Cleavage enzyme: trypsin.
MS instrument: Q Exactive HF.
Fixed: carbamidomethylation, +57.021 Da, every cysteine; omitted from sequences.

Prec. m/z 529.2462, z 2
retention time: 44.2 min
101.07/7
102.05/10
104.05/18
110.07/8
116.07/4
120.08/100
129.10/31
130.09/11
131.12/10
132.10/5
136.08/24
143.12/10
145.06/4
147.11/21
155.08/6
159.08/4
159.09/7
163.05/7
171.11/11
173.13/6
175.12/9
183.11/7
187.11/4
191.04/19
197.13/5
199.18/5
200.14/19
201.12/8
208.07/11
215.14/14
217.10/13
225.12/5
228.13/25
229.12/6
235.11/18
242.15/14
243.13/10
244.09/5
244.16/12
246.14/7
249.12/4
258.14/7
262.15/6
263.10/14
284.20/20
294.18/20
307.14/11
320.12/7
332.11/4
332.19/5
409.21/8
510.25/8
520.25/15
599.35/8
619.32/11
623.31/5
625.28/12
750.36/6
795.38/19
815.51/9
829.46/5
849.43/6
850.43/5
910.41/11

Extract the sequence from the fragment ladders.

The neutral mass is 1056.478 Da for the 2+ precursor at m/z 529.2462.

Series: y; read from: C-terminus; start: water plus a proton (19.018):
y1 147.11: +128.09 = K
y2 294.18: +147.07 = F
y3 409.21: +115.03 = D
y4 510.25: +101.04 = T
y5 625.28: +115.03 = D
y7 795.38: +170.10 = possibly A + V, or G + L/I (order not shown)
y8 910.41: +115.03 = D
End of the y ladder to MH+: 147.08 = F

From the N-terminus, the b series, with one proton (1.007) as its origin:
b2 263.10: +262.09 = possibly D + F, or M + M (order not shown)
b3 320.12: +57.02 = G

Between the cleavages of b 320.12 and y 625.28, by the precursor mass: 113.09 = L/I

matched_peptide = FDGIDTDFK; calculated_mass = 1056.476 Da. Caveat: nothing in these steps tells L from I.

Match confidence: secure
Matched peaks:
  120.08 imm. F
  129.10 y1-H2O
  147.11 y1
  294.18 y2
  795.38 y7
  235.11 a2
  263.10 b2
  625.28 y5
  910.41 y8
  130.09 y1-NH3
  510.25 y4
  409.21 y3
  320.12 b3
  332.11 internal DTD